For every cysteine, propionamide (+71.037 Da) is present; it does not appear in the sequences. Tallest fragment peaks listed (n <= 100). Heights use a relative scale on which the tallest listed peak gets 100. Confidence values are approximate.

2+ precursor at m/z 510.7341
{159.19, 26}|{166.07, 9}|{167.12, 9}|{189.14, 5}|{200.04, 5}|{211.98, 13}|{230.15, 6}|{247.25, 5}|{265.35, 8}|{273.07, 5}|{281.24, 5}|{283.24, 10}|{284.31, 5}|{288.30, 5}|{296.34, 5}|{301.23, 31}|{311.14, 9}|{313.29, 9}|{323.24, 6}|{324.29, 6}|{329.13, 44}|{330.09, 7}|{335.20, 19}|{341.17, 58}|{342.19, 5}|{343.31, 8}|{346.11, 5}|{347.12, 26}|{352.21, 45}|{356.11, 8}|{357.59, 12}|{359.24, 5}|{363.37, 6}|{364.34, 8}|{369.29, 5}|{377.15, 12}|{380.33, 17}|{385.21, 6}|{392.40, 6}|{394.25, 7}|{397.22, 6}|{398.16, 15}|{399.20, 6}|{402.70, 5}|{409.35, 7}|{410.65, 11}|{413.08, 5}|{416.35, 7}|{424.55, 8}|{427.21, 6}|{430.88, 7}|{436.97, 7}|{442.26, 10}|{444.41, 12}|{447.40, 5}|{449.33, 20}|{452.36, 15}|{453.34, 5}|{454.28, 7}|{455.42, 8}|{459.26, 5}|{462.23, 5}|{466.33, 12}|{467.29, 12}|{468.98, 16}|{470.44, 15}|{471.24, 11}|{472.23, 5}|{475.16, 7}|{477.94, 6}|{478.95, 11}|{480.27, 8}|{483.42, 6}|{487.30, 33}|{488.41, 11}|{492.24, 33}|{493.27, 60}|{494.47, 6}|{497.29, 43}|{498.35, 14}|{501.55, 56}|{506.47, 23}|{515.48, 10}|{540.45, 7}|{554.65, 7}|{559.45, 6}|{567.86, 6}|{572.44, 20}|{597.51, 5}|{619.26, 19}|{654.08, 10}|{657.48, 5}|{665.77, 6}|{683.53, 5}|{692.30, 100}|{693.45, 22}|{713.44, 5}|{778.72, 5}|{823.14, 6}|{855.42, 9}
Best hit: ATGVWGPWM(ox), 99%
PTMs: oxidation on M9
Elemental formula: C48H65N11O12S
Bonds covered: 6 of 8
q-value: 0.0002
Protein's organism: Homo sapiens
Peaks accounted for:
immonium W: 159.19
y1: 166.07
b3: 230.15
b4: 329.13
y2: 352.21
y3: 449.33
b5-H2O: 497.29
b5-H2O M+1: 498.35
parent-H2O++: 501.55
y4: 506.47
b5: 515.48
b6: 572.44
y5: 692.30
y5 M+1: 693.45
b8: 855.42

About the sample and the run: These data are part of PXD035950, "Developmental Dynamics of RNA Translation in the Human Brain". Sample source (organism): Homo sapiens. Enzyme: trypsin. Fragment spectra were generated by CID and measured on LTQ Orbitrap Velos. The fragment scans are low resolution (about ±0.5 m/z).